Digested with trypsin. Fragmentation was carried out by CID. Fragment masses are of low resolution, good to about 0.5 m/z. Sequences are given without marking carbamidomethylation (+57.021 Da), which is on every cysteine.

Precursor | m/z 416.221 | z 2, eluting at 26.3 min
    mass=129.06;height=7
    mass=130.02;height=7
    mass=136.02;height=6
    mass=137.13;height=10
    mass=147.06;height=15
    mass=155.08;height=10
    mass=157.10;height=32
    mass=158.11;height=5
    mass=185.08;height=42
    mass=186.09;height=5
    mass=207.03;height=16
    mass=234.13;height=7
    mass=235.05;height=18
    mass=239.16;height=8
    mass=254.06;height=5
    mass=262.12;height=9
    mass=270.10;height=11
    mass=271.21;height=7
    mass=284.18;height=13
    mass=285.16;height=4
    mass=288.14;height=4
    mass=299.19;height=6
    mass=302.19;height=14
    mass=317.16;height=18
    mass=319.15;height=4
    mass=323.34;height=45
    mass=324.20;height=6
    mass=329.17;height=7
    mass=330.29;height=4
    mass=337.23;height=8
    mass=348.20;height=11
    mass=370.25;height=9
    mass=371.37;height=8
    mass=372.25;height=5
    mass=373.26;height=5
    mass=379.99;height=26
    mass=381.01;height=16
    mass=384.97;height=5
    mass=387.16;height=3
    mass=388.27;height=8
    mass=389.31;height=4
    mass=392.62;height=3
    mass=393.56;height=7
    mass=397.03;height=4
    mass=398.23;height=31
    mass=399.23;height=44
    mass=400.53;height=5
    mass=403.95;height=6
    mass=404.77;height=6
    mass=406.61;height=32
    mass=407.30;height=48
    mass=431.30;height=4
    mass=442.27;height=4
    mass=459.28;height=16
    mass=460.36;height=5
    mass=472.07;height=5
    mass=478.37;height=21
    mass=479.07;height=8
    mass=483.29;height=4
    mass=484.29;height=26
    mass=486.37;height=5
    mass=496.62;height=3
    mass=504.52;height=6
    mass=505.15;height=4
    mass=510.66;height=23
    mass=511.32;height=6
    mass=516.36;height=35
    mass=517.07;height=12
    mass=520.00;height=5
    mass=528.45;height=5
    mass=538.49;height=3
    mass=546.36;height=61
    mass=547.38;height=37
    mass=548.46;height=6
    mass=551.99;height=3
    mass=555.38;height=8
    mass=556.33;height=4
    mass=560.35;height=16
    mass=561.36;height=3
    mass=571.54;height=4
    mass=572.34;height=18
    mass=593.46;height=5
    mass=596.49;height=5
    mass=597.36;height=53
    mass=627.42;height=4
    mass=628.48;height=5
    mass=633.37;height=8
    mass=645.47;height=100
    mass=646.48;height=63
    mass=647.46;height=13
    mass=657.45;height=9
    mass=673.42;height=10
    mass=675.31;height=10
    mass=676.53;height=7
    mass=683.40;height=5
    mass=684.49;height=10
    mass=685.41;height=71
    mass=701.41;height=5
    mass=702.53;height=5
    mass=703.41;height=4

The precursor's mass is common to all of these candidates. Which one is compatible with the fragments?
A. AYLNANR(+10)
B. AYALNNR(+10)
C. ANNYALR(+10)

A (AYLNANR(+10)).

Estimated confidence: 99%
Fragment assignments: y1 at 185.08; y2 at 299.19; y3 at 370.25; y4 at 484.29; y5 at 597.36; b2 at 235.05; b3 at 348.20; a2 at 207.03; precursor-H2O++ at 407.30; Y immonium at 136.02